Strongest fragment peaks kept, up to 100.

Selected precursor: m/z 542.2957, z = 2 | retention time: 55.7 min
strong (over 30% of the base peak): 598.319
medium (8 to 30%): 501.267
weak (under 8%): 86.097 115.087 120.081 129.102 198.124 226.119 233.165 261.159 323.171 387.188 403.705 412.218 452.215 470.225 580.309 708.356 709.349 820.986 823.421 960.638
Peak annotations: 501.267 = y4, 598.319 = y5, 412.218 = y7^2, 261.159 = b2, 129.102 = y1-18, 387.188 = y3-17, 580.309 = y5-18, 709.349 = y6-17, 403.705 = y7-17^2, 233.165 = a2, 198.124 = internal PQ-28, 226.119 = internal PQ, 323.171 = internal PQP, 452.215 = internal PPQE, 86.097 = imm(L/I), 120.081 = imm(F)
Suggested sequence: FLPQPPQEK
Match confidence: moderate, 80%
Measured neutral mass: 1082.577 Da

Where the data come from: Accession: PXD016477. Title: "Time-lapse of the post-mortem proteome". Sample species: Mus musculus. Recorded for this sample: strain: CBB6F1; material: mandible (dentary); genotype: wild type; treatment: post-mortem at 21 °C; time: 24 h post-mortem. Peptides were generated by digestion with trypsin. The instrument used was Q Exactive.